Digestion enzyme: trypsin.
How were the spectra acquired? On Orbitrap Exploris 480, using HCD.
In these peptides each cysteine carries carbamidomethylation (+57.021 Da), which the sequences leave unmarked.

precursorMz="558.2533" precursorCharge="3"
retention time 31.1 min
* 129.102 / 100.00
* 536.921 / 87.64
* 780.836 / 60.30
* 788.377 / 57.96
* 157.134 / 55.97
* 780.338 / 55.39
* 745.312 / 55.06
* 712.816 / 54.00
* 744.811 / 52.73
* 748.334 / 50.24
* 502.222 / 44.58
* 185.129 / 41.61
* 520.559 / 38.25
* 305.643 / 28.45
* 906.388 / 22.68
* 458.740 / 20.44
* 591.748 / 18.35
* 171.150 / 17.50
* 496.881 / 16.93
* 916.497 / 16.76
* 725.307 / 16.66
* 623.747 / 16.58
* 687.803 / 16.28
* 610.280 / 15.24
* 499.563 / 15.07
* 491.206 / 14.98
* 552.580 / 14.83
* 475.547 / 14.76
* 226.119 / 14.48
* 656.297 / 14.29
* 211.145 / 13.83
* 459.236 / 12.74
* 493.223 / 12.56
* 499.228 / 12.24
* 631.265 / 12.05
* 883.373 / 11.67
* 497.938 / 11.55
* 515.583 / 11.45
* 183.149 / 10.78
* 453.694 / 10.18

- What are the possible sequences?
  IANKDM[+15.9949]TSADM[+15.9949]CRK (high, 99%)

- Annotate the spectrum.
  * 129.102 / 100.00 y1-H2O
* 536.921 / 87.64 p-CH4SO^3
* 780.836 / 60.30 y13^2 isotope
* 788.377 / 57.96 ?
* 157.134 / 55.97 a2
* 780.338 / 55.39 y13^2
* 745.312 / 55.06 y12^2 isotope
* 712.816 / 54.00 y12-CH4SO^2
* 744.811 / 52.73 y12^2
* 748.334 / 50.24 y13-CH4SO^2
* 502.222 / 44.58 ?
* 185.129 / 41.61 b2
* 520.559 / 38.25 y13^3
* 305.643 / 28.45 y4^2
* 906.388 / 22.68 ?
* 458.740 / 20.44 ?
* 591.748 / 18.35 y10-CH4SO^2
* 171.150 / 17.50 ?
* 496.881 / 16.93 y12^3
* 916.497 / 16.76 ?
* 725.307 / 16.66 y5
* 623.747 / 16.58 y10^2
* 687.803 / 16.28 y11^2
* 610.280 / 15.24 y4
* 499.563 / 15.07 ?
* 491.206 / 14.98 ?
* 552.580 / 14.83 p-NH3^3
* 475.547 / 14.76 ?
* 226.119 / 14.48 ?
* 656.297 / 14.29 ?
* 211.145 / 13.83 ?
* 459.236 / 12.74 ?
* 493.223 / 12.56 ?
* 499.228 / 12.24 ?
* 631.265 / 12.05 ?
* 883.373 / 11.67 y7
* 497.938 / 11.55 ?
* 515.583 / 11.45 ?
* 183.149 / 10.78 ?
* 453.694 / 10.18 ?